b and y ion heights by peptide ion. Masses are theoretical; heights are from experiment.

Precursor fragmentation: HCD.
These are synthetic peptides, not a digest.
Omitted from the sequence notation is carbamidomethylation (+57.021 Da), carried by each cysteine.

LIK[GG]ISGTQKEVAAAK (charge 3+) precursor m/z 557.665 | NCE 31
147.113	140	y1
218.150	90	y2
227.175	150	b2
289.187	40	y3
358.719	30	y7(2+)
360.224	50	y4
459.293	50	y5
469.313	120	b3
501.783	50	y10(2+)
545.299	230	y11(2+)
582.397	20	b4
588.335	100	y6
601.841	460	y12(2+)
691.904	10	b12(2+)
716.430	90	y7
722.910	999	y13(2+)
727.422	20	b13(2+)
779.452	190	y14(2+)
844.489	30	y8
1002.558	50	y10
1089.590	130	y11
1202.674	30	y12

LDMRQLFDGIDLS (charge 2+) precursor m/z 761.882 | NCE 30
106.050	30	y1
219.134	280	y2
229.118	569	b2
334.161	50	y3
379.205	30	b6(2+)
452.739	20	b7(2+)
510.253	130	b8(2+)
516.260	140	b4
538.763	270	b9(2+)
595.305	60	b10(2+)
644.318	230	b5
652.819	270	b11(2+)
709.361	50	b12(2+)
757.403	539	b6
766.362	20	y7
904.471	559	b7
1019.498	440	b8
1076.519	889	b9
1163.605	20	y10
1189.603	340	b10
1304.630	999	b11

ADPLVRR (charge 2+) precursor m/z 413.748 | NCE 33
175.119	120	y1
187.071	20	b2
272.190	10	y4(2+)
320.716	999	y5(2+)
378.230	20	y6(2+)
430.288	30	y3
543.373	30	y4

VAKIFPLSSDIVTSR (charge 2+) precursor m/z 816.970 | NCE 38
171.113	60	b2
175.119	120	y1
262.151	30	y2
299.208	150	b3
363.199	40	y3
412.292	370	b4
462.267	50	y4
537.793	30	y10(2+)
559.360	80	b5
575.351	360	y5
611.327	20	y11(2+)
690.378	40	y6
777.410	50	y7
864.442	130	y8
977.526	90	y9
1074.579	999	y10
1221.647	500	y11
1334.731	180	y12

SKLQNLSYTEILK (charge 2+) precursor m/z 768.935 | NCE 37
147.113	649	y1
216.134	999	b2
260.197	649	y2
329.218	569	b3
373.281	250	y3
457.277	170	b4
502.324	190	y4
518.277	30	b9(2+)
571.320	40	b5
603.371	340	y5
684.404	140	b6
725.419	30	y12(2+)
766.435	220	y6
771.436	100	b7
853.467	519	y7
934.499	100	b8
966.551	240	y8
1035.547	50	b9
1080.594	320	y9
1164.589	200	b10
1208.652	160	y10
1277.674	40	b11
1321.736	190	y11

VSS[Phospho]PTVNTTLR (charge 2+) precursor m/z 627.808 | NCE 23
175.119	110	y1
187.108	210	b2
354.106	470	b3
389.251	110	y3
451.259	440	y8(2+)
490.298	180	y4
534.758	350	y9(2+)
578.274	320	y10(2+)
604.341	999	y5
703.410	170	y6
804.457	90	y7
901.510	899	y8
1068.509	170	y9

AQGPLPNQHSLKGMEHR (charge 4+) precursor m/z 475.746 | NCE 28
175.119	60	y1
200.103	170	b2
257.124	40	b3
312.178	60	y2
379.192	30	y6(2+)
441.220	20	y3
478.574	330	y12(3+)
479.250	120	y8(2+)
516.268	40	y13(3+)
530.268	10	b15(3+)
547.780	40	y9(2+)
548.619	60	y14(3+)
567.627	210	y15(3+)
572.261	20	y4
611.809	20	y10(2+)
629.282	80	y5
668.831	60	y11(2+)
717.357	999	y12(2+)
757.377	30	y6
773.899	110	y13(2+)
870.461	10	y7
957.493	30	y8
1094.552	20	y9

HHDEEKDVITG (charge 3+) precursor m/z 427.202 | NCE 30
138.066	20	b2(2+)
177.087	999	y2
195.580	40	b3(2+)
260.101	50	b4(2+)
275.125	400	b2
324.622	30	b5(2+)
388.670	100	b6(2+)
390.152	100	b3
446.183	709	b7(2+)
495.717	779	b8(2+)
519.195	110	b4
552.259	130	b9(2+)
648.237	200	b5
776.332	130	b6
891.359	150	b7
990.428	60	b8

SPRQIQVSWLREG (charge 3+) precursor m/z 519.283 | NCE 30
185.092	20	b2
235.130	50	b4(2+)
291.672	90	b5(2+)
330.677	60	y5(2+)
341.193	20	b3
355.701	509	b6(2+)
361.183	110	y3
374.193	40	y6(2+)
405.235	80	b7(2+)
448.751	40	b8(2+)
469.252	230	b4
474.267	509	y4
544.298	20	y9(2+)
582.336	410	b5
660.346	559	y5
686.378	40	y11(2+)
710.394	500	b6
747.378	999	y6
809.463	120	b7
846.447	509	y7
896.495	80	b8
974.505	50	y8
1082.574	20	b9

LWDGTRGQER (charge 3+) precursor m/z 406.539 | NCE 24
175.119	20	y1
300.171	70	b2
402.210	340	y7(2+)
459.723	999	y8(2+)
552.763	919	y9(2+)